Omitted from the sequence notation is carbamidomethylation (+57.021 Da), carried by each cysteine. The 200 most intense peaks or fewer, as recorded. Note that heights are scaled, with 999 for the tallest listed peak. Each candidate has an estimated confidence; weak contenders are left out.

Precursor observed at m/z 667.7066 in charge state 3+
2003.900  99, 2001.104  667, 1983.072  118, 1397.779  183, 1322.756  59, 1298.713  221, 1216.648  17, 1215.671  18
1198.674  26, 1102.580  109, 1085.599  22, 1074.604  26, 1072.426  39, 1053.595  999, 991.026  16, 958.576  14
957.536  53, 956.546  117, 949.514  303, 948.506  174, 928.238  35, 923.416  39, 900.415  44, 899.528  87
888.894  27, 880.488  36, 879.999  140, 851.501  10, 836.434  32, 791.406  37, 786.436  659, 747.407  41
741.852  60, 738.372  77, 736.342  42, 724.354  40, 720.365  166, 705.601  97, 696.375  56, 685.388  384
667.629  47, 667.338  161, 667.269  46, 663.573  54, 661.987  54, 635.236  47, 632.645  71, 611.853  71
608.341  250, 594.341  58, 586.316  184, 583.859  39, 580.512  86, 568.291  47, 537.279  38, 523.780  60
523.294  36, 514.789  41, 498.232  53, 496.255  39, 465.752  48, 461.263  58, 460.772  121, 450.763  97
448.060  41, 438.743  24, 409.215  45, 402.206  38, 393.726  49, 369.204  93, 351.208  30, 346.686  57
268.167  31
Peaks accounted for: 586.316: y(6) | 685.388: y(7) | 786.436: y(8) | 393.726: y(8)^2 | 899.528: y(9) | 956.546: y(10) | 1053.595: y(11) | 879.999: y(17)^2 | 738.372: b(6) | 948.506: b(8) | 523.294: b(9)^2 | 1102.580: b(10) | 1215.671: b(11) | 608.341: b(11)^2 | 720.365: b(6)-H2O | 409.215: b(7)-H2O^2 | 465.752: b(8)-H2O^2 | 1298.713: b(12)-H2O | 1397.779: b(13)-H2O | 2001.104: p | 268.167: LPG internal | 496.255: GTHK(lac) internal
Sequence: EIGTHK(lac)PLPGITVGDIGPK (35%); else something else (65%)
Neutral mass: 2000.098 Da

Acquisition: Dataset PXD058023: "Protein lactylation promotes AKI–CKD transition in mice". The specimen is from Mus musculus. Kidney tissue ground in liquid nitrogen and lysed in 8 M urea with deacetylase inhibitors (NAM, TSA). Proteins reduced with DTT, alkylated with iodoacetamide and digested with trypsin. Lactyl-lysine peptides enriched, analysed by LC-MS/MS on a timsTOF Pro. Conditions of this sample: material: kidney. Digestion enzyme: trypsin. Instrument for these spectra: timsTOF Pro. Charge deconvolution was applied to those fragments whose charge was readable.